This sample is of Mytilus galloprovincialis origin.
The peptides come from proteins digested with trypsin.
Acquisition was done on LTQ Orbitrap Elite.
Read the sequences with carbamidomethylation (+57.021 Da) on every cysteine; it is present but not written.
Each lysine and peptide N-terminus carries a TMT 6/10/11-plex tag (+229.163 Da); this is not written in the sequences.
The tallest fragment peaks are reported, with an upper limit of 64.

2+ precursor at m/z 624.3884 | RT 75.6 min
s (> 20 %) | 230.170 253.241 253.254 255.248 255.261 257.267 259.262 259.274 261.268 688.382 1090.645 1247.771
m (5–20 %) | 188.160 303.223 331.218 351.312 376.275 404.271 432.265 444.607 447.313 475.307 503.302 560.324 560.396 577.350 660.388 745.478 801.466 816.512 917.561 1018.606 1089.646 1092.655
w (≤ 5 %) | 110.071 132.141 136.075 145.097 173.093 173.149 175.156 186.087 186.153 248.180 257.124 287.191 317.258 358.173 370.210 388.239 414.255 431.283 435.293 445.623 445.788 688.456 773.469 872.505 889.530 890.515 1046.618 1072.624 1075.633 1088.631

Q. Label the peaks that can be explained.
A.
  230.170 cleaved tag
  303.223 a1
  331.218 b1
  376.275 y1
  404.271 a2
  414.255 b2-H2O
  432.265 b2
  447.313 y2
  475.307 a3
  503.302 b3
  560.324 b4
  560.396 y3
  660.388 a5
  688.382 b5
  688.456 y4
  745.478 y5
  773.469 a6
  801.466 b6
  816.512 y6
  872.505 b7
  917.561 y7
  1247.771 p

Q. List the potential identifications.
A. TTAGQLAK [99%]

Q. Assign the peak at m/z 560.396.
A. The peak at m/z 560.396 is assigned to y3, which represents the last 3 residues (LAK), charge 1+.